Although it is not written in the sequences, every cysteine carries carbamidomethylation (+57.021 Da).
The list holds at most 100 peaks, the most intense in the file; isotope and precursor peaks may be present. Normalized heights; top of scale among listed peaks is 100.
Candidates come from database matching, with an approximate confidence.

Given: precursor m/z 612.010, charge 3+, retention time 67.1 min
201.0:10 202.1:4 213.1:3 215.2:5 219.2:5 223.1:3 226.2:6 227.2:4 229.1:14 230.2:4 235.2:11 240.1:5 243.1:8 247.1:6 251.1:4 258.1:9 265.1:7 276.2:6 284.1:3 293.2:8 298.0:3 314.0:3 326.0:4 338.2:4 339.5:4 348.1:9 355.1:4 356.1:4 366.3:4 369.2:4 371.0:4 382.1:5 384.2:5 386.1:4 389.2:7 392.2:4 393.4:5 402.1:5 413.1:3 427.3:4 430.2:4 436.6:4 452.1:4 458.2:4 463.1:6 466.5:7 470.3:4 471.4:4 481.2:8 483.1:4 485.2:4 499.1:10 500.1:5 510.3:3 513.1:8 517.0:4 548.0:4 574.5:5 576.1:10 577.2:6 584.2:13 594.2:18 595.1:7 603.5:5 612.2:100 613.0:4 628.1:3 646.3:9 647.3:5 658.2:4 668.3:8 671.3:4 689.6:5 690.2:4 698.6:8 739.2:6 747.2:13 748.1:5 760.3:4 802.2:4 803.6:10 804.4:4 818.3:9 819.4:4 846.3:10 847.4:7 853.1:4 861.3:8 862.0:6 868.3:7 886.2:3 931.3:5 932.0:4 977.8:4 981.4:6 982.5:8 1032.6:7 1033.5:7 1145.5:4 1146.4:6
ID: IDLPHLLWSLEQIEK (0.99)
Formula: C86H136N20O24
Monoisotopic mass: 1833.0036 Da
Explained intensity: 20%
Backbone bonds with an ion: 11 of 14
Neutral mass: 1833.008 Da
Residues whose order the peaks leave open: S9-L10, E11-Q12, E14-K15
Marked peaks: 229.1 b(2)+, 747.2 y(12)++, 201.0 a(2)+, 846.3 y(7)+, 803.6 y(13)++, 576.1 b(5)+, 646.3 y(5)+, 861.3 y(14)++, 698.6 y(11)++, 1032.6 y(8)+, 847.4 y(7)+ iso1, 389.2 y(3)+, 276.2 y(2)+, 574.5 y(14)+++, 402.1 b(7)++, 671.3 b(6)-H2O+, 1145.5 y(9)+

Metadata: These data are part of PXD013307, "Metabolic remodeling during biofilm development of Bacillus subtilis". Derived from Bacillus subtilis subsp. subtilis NCIB 3610 = ATCC 6051 = DSM 10. Recorded for this sample: strain: NCIB 3610; material: pellicle biofilm cells; time: 32 h. enzyme=trypsin. The fragmentation method was HCD. The fragment scans are low resolution (about ±0.5 m/z).